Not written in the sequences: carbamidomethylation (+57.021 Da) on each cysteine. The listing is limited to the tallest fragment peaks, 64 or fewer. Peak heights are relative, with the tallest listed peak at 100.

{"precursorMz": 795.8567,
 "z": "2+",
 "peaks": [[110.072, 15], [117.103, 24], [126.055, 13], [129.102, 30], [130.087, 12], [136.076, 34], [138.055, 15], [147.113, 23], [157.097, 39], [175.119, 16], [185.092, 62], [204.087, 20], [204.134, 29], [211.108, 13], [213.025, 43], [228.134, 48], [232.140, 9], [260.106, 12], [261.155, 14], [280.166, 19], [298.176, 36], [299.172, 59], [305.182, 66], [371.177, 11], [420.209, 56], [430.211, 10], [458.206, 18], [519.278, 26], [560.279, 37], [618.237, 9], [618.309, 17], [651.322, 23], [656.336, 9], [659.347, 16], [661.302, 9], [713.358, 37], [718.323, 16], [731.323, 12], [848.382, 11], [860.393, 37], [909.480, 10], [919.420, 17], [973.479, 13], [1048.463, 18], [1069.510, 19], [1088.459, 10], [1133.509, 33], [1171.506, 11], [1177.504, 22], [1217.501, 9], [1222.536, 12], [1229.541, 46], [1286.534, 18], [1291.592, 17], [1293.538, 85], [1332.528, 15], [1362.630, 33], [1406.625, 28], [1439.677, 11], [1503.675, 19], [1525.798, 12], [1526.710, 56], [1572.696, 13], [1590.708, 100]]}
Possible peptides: {"SPICCIM(+15.99)GHVDTGK": "very high"}
Calculated mass: 1589.7000 Da; Error: -0.7 ppm; Share of listed intensity explained: 59%; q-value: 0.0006; Precursor neutral mass: 1589.699 Da
Peak labels: 110.072 H immonium, 129.102 y1-H2O, 130.087 y1-NH3, 147.113 y1, 157.097 a2, 185.092 b2, 204.134 y2, 280.166 b3-H2O, 298.176 b3, 305.182 y3, 371.177 int(PIC), 420.209 y4, 430.211 a4, 458.206 b4, 519.278 y5, 618.237 b5, 656.336 y6, 713.358 y7, 731.323 b6, 860.393 y8, 909.480 y9-CH4SO, 973.479 y9, 1069.510 y10-CH4SO, 1133.509 y10, 1171.506 b10, 1222.536 b11-CH4SO, 1229.541 y11-CH4SO, 1286.534 b11, 1293.538 y11, 1406.625 y12, 1439.677 y13-CH4SO, 1503.675 y13, 1590.708 p

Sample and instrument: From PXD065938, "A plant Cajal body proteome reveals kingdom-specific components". Origin (species): Nicotiana benthamiana. Recorded for this sample: material: leaf; extract: streptavidin-enriched biotinylated proteins; treatment: biotin labelling; method: Q Exactive HF, top7; pooled peak list. The protease used was trypsin. Charge deconvolution was applied to those fragments whose charge was readable.